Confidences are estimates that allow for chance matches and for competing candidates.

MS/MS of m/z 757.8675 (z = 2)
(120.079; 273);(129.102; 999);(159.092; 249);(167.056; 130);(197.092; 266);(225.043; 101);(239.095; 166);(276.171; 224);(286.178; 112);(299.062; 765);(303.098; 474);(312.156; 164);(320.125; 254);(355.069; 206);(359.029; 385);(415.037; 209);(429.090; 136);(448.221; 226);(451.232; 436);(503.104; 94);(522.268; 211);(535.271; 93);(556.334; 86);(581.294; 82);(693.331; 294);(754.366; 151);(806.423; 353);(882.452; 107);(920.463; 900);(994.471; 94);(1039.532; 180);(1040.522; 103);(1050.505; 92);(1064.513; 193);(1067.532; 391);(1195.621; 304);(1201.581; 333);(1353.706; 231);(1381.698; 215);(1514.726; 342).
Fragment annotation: immonium F = 120.079, immonium W = 159.092, b2-H2O = 197.092, int FK = 276.171, a3 = 286.178, y2 = 320.125, y3 = 448.221, b4 = 451.232, b5 = 522.268, b7 = 693.331, b8 = 806.423, b9 = 920.463, a10 = 1039.532, b10-NH3 = 1050.505, y9 = 1064.513, b10 = 1067.532, b11 = 1195.621, y10 = 1201.581, a12 = 1353.706, b12 = 1381.698
Top candidate: (+42.01)-TAVHAGNINFKWD
Match probability: 0.99
Alternative assignments: -
Mods: acetylation on the N-terminus | Elemental formula: C69H99N19O20 | Matched intensity: 54% | Bonds covered: 9 of 12 | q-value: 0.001 | Source protein: Catenin alpha-1 (CTNNA1, P35221) | Residues: 2-14 | Protein's organism: Homo sapiens | Measured neutral mass: 1513.720 Da | Order not fixed by the main ion series: T1-V3, G6-N7

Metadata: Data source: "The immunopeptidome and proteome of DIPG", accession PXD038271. Material from Homo sapiens was analysed. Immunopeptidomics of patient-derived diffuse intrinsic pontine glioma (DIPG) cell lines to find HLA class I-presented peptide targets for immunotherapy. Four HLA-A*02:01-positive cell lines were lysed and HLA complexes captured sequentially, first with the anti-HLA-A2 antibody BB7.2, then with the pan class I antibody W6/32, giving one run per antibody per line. Sample details: strain: SU-DIPG35; material: cultured cells; health: diffuse intrinsic pontine glioma; medium: tumor stem medium; extract: HLA-A2 peptide pull-down (BB7.2); method: Q Exactive Plus, nanoLC-MS/MS DDA. The peptides were measured without protease digestion.